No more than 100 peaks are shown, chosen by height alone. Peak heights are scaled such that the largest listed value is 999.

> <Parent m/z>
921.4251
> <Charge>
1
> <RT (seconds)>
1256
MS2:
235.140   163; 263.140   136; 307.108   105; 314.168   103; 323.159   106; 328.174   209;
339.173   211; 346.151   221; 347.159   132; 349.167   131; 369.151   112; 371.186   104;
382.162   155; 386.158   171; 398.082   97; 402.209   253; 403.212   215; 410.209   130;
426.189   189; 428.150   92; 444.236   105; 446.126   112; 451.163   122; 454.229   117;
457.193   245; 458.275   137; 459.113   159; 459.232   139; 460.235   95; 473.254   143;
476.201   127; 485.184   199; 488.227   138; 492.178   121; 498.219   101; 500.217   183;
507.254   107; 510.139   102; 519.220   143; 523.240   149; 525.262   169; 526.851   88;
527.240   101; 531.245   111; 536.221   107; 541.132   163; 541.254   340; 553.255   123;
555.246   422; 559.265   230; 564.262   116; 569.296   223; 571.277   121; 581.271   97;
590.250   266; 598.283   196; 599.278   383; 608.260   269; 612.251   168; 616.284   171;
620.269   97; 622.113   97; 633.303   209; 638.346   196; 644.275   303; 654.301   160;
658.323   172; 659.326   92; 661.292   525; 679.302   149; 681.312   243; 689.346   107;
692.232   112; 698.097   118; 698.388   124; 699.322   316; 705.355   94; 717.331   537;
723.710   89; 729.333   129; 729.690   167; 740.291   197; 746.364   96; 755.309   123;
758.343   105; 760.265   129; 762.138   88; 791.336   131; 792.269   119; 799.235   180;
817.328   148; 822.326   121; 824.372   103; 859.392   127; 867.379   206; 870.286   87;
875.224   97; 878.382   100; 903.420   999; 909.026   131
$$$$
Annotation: 903.420 [precursor-H2O], 717.331 [b8], 661.292 [y7-H2O], 541.254 [b6-H2O], 699.322 [b8-H2O], 608.260 [y6], 590.250 [y6-H2O], 559.265 [b6], 598.283 [b7-H2O], 616.284 [b7], 679.302 [y7], 454.229 [b5-H2O], 689.346 [a8], 371.186 [b4], 314.168 [b3]
ID: LEAGTSGTW
Probability: 0.99
Other possibilities: n/a
PTMs: none; Precursor mass error: -6.7 ppm; Intensity explained: 26%; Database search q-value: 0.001; Protein: Ubiquitin-like modifier-activating enzyme 7 (UBA7, P41226); Protein's organism: Homo sapiens; Measured neutral mass: 920.418 Da; Residues the ladder does not order: L1-E2, T5-S6

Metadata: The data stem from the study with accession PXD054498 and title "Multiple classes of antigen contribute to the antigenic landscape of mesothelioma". Sampled organism(s): Homo sapiens. Sample conditions: material: pleural effusion cells; clinical group: epithelioid malignant pleural mesothelioma; extract: HLA class I peptides (W6/32 immunoprecipitation). The analysis was done without digesting the sample with a protease. Instrument: Bruker Daltonics timsTOF series.